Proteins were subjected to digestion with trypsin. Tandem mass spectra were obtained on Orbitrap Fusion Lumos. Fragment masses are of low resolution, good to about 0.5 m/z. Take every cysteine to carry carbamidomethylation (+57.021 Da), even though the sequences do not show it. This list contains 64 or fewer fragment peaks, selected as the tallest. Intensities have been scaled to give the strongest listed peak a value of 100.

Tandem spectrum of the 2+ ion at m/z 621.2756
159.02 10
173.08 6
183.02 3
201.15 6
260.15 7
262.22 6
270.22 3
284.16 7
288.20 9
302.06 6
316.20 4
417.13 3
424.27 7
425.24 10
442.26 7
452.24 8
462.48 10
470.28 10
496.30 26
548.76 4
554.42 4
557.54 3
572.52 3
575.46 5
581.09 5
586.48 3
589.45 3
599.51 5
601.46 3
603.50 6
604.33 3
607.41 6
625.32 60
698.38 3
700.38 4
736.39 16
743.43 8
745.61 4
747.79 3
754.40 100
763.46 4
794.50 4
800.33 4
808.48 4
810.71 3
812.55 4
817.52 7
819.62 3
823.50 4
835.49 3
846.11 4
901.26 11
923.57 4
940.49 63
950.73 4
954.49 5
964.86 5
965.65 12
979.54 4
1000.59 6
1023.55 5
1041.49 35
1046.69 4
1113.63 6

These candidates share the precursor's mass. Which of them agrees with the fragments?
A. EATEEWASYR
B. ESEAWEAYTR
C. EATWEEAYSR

It's C: EATWEEAYSR. b and y ions matched to peaks: 8 for A, 2 for B and 11 for C.

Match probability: 99%
Peak assignments: 262.22: y(2) | 425.24: y(3) | 496.30: y(4) | 625.32: y(5) | 754.40: y(6) | 940.49: y(7) | 1041.49: y(8) | 201.15: b(2) | 817.52: b(7) | 607.41: y(5)-H2O | 736.39: y(6)-H2O | 1023.55: y(8)-H2O | 284.16: b(3)-H2O | 470.28: b(4)-H2O | 173.08: a(2) | 159.02: imm W